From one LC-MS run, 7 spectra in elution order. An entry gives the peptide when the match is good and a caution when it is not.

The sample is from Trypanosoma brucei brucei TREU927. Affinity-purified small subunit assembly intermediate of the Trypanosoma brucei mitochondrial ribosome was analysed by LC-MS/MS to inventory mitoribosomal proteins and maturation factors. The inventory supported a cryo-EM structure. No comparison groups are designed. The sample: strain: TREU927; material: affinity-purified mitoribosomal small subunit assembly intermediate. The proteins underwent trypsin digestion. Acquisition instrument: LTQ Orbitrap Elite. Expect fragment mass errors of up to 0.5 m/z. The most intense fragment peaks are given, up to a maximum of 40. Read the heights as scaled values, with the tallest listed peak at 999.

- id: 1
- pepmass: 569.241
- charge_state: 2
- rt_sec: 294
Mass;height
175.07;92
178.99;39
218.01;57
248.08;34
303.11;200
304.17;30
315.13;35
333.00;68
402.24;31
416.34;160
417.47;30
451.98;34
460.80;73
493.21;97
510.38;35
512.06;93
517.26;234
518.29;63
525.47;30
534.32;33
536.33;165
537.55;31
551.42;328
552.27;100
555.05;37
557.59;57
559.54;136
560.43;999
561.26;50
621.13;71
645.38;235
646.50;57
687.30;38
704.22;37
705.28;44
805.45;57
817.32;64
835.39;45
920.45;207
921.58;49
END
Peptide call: C(+57.02)GN(+0.98)C(+57.02)QTIQR
Estimated probability: 99%
Chemical formula: C42H72N16O17S2
Protein's organism: Trypanosoma brucei
Matched peaks:
ion	m/z
precursor-H2O(2+)	560.43
y5	645.38
y4	517.26
y7	920.45
y2	303.11
y3	416.34
b4	493.21
y1	175.07
y7(2+)	460.80
b5	621.13
b3	333.00
b7-H2O	817.32
y4 isotope	518.29
b2	218.01
y5 isotope	646.50
y6	805.45
y7 isotope	921.58
b7	835.39
b6-NH3	705.28
b6-H2O	704.22
b3-H2O	315.13
y3 isotope	417.47

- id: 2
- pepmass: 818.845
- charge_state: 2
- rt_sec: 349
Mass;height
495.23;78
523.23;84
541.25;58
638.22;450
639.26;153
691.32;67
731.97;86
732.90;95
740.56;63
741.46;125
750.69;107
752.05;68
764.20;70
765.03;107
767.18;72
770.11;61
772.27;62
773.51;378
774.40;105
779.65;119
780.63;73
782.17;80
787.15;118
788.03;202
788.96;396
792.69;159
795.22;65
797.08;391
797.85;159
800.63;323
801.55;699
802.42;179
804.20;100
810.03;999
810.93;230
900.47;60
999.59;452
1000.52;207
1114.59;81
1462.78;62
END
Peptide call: HSFEDVQAC(+57.02)HTQR + a sodium ion in place of a proton (+21.982 Da) (site open)
Estimated probability: 90%
Protein's organism: Trypanosoma brucei
Matched peaks:
ion	m/z
precursor-H2O(2+)	810.03
y8	999.59
b5	638.22
y8 isotope	1000.52
b5 isotope	639.26
y12-H2O(2+)	741.46
y12(2+)	750.69
b12(2+)	731.97
b4	523.23
y9	1114.59
a4	495.23
y6	772.27
b12	1462.78
y7	900.47
y4	541.25

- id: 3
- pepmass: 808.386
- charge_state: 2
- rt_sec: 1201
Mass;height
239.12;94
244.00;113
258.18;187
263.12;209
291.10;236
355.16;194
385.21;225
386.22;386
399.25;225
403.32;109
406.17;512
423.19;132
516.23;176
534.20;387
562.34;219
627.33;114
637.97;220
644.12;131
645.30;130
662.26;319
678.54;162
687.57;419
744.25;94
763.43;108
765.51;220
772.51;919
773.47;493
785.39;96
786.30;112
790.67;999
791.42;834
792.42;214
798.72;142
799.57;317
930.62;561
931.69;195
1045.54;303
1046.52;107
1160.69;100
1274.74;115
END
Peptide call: EIVNDN(+0.98)GTPLYHSR
Estimated probability: 98%
Chemical formula: C69H106N20O25
Protein's organism: Trypanosoma brucei
Matched peaks:
ion	m/z
y6	772.51
y8	930.62
y6 isotope	773.47
y12(2+)	687.57
precursor-H2O(2+)	799.57
y9	1045.54
y3	399.25
y11(2+)	637.97
y4	562.34
y8 isotope	931.69
y11	1274.74
y9 isotope	1046.52
y10	1160.69
y13(2+)	744.25

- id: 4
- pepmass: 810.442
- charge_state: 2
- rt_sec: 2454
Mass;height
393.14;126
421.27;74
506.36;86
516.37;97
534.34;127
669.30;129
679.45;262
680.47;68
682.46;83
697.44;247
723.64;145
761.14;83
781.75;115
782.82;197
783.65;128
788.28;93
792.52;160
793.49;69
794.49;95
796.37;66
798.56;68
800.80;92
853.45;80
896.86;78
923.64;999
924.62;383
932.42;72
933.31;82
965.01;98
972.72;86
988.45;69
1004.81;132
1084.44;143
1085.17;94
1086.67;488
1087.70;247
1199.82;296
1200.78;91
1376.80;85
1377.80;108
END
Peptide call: YTGVLYPNQLVQPK
Estimated probability: 90%
Chemical formula: C76H118N18O21
Protein's organism: Trypanosoma brucei
Matched peaks:
ion	m/z
y8	923.64
y9	1086.67
y8 isotope	924.62
y10	1199.82
b6-H2O	679.45
b6	697.44
y9 isotope	1087.70
b5	534.34
b5-H2O	516.37
b7	794.49
y10 isotope	1200.78
a5	506.36
b12	1376.80
b4	421.27
b6-H2O isotope	680.47

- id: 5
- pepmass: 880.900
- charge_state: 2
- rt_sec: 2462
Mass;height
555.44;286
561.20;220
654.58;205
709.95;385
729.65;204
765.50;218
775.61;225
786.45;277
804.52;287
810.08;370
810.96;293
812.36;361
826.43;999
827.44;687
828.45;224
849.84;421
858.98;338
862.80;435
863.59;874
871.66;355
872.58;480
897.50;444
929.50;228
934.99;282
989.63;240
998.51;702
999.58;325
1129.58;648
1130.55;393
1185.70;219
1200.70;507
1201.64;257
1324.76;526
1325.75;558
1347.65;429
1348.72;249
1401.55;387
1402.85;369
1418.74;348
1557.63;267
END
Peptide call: AAAEAFAMTAPMSEGVGK, carrying a sodium ion in place of a proton (+21.982 Da) at an undetermined site
Estimated probability: 90%
Protein's organism: Trypanosoma brucei
Matched peaks:
ion	m/z
y8	826.43
y10	998.51
y8 isotope	827.44
y11	1129.58
y12	1200.70
y9	897.50
y13	1347.65
y11 isotope	1130.55
b14	1401.55
y14(2+)	709.95
y16(2+)	810.08
precursor-H2O(2+)	871.66
y14	1418.74
y10 isotope	999.58
b16	1557.63
y12 isotope	1201.64
y13 isotope	1348.72
b6	561.20
y15-H2O(2+)	765.50

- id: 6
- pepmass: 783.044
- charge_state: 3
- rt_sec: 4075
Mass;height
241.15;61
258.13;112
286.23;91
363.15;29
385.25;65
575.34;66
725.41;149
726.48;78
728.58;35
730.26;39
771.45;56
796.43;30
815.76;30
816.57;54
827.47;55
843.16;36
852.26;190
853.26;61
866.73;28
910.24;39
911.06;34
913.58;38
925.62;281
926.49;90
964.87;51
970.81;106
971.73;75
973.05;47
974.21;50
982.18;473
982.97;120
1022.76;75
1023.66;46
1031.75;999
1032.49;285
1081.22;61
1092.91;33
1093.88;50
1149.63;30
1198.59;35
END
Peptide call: WVVLFEDASEPTVGDEYLQK + a sodium ion in place of a proton (+21.982 Da) (site open)
Estimated probability: 40%
Could also be: anything else 60%
Matched peaks:
ion	m/z
y18(2+)	1031.75
y17(2+)	982.18
y16(2+)	925.62
y7 or y15(2+)	852.26
a2 or y2-NH3	258.13
b2	286.23
y10(2+)	575.34
b3	385.25
y19(2+)	1081.22
y17-H2O(2+)	973.05
b10	1198.59
y10	1149.63

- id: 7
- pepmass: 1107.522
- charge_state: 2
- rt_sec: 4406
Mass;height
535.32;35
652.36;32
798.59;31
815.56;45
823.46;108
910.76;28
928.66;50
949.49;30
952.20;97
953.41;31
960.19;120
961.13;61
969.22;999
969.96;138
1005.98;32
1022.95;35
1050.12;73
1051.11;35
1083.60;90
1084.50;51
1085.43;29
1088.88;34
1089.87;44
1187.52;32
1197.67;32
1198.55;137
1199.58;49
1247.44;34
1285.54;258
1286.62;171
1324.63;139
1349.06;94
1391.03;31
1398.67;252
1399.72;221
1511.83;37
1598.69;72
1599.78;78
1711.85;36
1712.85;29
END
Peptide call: LYPQLSLLSDMEC(+57.02)QSWSR with an M+1 precursor
Estimated probability: 99%
Chemical formula: C96H149N25O31S2
Protein's organism: Trypanosoma brucei
Matched peaks:
ion	m/z
y16(2+)	969.22
y10	1285.54
y11	1398.67
y11 isotope	1399.72
y10 isotope	1286.62
y9	1198.55
y16-H2O(2+)	960.19
y6	823.46
y8	1083.60
y13 isotope	1599.78
y13	1598.69
y8 isotope	1084.50
b8	928.66
y9 isotope	1199.58
b7	815.56
y12	1511.83
y14	1711.85
y4	535.32
b7-NH3	798.59
y14 isotope	1712.85
b8-H2O	910.76